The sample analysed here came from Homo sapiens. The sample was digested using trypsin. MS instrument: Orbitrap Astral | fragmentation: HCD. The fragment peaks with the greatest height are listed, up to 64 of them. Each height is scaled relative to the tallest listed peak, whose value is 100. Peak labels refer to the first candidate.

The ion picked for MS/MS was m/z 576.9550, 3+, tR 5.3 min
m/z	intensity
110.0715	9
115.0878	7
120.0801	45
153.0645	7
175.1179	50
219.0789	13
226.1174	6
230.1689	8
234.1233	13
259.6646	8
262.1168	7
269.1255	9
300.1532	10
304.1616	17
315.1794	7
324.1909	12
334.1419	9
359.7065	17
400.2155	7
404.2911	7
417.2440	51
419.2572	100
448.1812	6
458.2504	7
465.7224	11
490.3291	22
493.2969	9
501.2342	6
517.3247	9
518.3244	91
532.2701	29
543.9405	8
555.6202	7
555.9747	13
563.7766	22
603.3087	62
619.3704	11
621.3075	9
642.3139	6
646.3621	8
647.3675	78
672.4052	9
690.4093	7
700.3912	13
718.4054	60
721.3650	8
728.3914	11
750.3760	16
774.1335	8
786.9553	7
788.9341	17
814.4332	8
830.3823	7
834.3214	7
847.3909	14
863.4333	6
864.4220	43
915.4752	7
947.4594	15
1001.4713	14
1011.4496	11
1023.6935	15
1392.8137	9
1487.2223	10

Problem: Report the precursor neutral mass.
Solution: 1727.843 Da. Working: subtract the proton mass 1.00728 from the m/z, then multiply by 3.

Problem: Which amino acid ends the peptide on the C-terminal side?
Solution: Arginine (R)

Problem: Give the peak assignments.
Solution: 175.1179 is y1 +R | 304.1616 is y2 +E | 417.2440 is y3 +I | 532.2701 is y4 +D | 603.3087 is y5 +A | 750.3760 is y6 +F | 864.4220 is y7 +N | 1011.4496 is y8 +M[+15.9949] | 419.2572 is b1 +[+304.2071]-N | 518.3244 is b2 +V | 647.3675 is b3 +E | 718.4054 is b4 +A | 400.2155 is y3-NH3 | 847.3909 is y7-NH3 | 947.4594 is y8-CH4SO | 700.3912 is b4-H2O | 490.3291 is a2 | 619.3704 is a3 | 690.4093 is a4 | 555.6202 is precursor-CH4SO+++ | 219.0789 is AM[+15.9949] internal | 234.1233 is NF-CO internal | 262.1168 is NF internal | 300.1532 is VEA internal | 334.1419 is FAD internal | 448.1812 is NFAD internal | 120.0801 is immonium F

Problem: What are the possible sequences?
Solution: [+304.2071]-NVEAM[+15.9949]NFADIER
Reliability: 99%

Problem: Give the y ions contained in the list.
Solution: y1, y2, y3, y4, y5, y6, y7 and y8.